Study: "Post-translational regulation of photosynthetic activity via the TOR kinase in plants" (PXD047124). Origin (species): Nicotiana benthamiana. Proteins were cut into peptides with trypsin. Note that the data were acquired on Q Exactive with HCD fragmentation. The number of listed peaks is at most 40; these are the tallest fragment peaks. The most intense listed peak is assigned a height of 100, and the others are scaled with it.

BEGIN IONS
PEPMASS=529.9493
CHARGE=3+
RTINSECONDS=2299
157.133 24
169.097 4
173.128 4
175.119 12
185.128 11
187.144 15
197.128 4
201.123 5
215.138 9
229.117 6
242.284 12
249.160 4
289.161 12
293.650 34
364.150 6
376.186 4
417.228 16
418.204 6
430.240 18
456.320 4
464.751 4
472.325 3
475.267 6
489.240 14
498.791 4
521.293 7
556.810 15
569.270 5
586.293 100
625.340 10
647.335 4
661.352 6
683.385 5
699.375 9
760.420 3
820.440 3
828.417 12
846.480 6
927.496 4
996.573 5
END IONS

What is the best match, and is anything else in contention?
AILSEFVEIPAENR
How sure: 99%

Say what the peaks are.
a2 = 157.13; internal PA = 169.10; internal LS-CO = 173.13; y1 = 175.12; b2 = 185.13; internal LS = 201.12; internal VE = 229.12; y2 = 289.16; y5^2+ = 293.65; internal SEF = 364.15; internal EFV = 376.19; y3 = 418.20; y4 = 489.24; y5-NH3 = 569.27; y5 = 586.29; b6 = 661.35; y6 = 699.38; b7 = 760.42; y7 = 828.42; y8 = 927.50

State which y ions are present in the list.
y1, y2, y3, y4, y5, y6, y7 and y8.

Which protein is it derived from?
ATP-dependent zinc metalloprotease FTSH, chloroplastic (LOC104219263, A0A1U7W0P9, Nicotiana sylvestris), residues 669 to 682; it is shared, with other genes numbering 2.

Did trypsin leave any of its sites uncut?
No missed sites.